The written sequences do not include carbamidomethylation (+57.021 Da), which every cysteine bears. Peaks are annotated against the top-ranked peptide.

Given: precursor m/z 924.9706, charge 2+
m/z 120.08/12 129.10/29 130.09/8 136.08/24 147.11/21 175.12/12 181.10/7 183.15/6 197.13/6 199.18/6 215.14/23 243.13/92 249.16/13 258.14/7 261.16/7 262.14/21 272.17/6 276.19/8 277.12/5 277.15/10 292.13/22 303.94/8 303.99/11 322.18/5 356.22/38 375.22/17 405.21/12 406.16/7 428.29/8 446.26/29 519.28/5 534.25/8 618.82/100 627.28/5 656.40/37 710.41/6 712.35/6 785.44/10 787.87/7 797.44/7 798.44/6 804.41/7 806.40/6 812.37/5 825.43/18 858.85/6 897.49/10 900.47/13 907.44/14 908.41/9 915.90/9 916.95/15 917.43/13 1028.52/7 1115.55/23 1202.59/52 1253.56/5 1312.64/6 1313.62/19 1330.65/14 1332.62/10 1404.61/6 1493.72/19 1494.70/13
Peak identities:
129.10	y1-H2O
130.09	y1-NH3
136.08	imm Y
147.11	y1
215.14	a2
243.13	b2
249.16	IY-CO internal
262.14	y2
277.15	IY internal
292.13	YQ internal
356.22	b3
375.22	y3
405.21	IYQ internal
446.26	y4
519.28	b4
534.25	EIYQ internal
656.40	y6
785.44	y7
900.47	y8
1028.52	y9
1115.55	y10
1202.59	y11
1312.64	y12-H2O
1313.62	y12-NH3
1330.65	y12
1493.72	y13
Candidate: LEIYQSSQDEPIALDK - 0.99
Mods: none | Molecular formula: C81H129N19O30 | Calculated monoisotopic mass: 1847.9153 Da | Precursor error: +6.1 ppm | Bond coverage: 13 of 15 | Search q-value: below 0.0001 | Neutral mass: 1847.927 Da | Order not shown by the fragments: L1-E2, P11-I12

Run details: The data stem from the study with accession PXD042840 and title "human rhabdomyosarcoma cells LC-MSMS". In terms of species, the sample is from Homo sapiens. Experimental condition: strain: RD cell line; EV-A71 strain H; material: cells; medium: DMEM with 2% FBS; treatment: EV-A71 infection + Pien Tze Huang; dose: 20 µg/mL Pien Tze Huang; MOI 0.01; time: 24 h. Digestion protease: trypsin. Run on Q Exactive HF, fragmented with HCD.